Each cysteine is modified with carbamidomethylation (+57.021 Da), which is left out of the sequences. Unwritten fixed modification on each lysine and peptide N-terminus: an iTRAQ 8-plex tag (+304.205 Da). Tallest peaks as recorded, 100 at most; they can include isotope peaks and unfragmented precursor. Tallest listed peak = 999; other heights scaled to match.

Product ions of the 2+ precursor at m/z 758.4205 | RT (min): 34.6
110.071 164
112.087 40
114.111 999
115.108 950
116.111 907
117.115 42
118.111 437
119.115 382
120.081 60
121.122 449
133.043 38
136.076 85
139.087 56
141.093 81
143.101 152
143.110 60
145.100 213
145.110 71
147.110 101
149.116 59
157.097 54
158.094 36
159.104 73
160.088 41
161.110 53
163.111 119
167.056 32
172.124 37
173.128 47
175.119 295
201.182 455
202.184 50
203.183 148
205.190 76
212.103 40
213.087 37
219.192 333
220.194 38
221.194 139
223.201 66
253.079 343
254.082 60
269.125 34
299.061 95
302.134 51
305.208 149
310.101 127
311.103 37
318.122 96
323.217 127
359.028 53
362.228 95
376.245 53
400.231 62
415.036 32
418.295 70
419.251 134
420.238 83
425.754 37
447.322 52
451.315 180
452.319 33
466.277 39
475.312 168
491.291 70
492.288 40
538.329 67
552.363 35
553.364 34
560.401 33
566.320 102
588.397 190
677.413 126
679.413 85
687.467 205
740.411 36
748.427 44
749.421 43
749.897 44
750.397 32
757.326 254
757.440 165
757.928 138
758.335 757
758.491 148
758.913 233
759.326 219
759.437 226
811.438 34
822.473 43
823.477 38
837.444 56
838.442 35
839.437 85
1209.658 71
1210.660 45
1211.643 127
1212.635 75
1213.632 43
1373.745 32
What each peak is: 451.315 [y1 +K], 677.413 [y3 +PE], 837.444 [y4 +C], 419.251 [b1 +N], 566.320 [b2 +F], 679.413 [b3 +L], 839.437 [b4 +C], 538.329 [a2], 811.438 [a4], 749.421 [p-H2O²⁺], 749.897 [p-NH3²⁺], 133.043 [imm. C(cam)], 114.111 [tag reporter], 115.108 [tag reporter], 116.111 [tag reporter], 117.115 [tag reporter], 118.111 [tag reporter], 119.115 [tag reporter], 121.122 [tag reporter], 452.319 [y1 iso1], 750.397 [p-NH3²⁺ iso1], 838.442 [y4 iso1]
Proposed sequence: NFLCPEK
How sure: likely, 70%

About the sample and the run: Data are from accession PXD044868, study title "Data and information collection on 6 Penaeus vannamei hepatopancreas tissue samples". Species sampled: Penaeus vannamei. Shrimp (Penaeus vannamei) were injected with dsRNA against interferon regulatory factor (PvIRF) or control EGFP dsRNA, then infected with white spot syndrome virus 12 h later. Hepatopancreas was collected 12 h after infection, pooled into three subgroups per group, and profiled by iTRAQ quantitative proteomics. The sample: material: hepatopancreas; treatment: white spot syndrome virus infection; time: 12 h post infection. Protease used: trypsin. MS instrument: Q Exactive HF.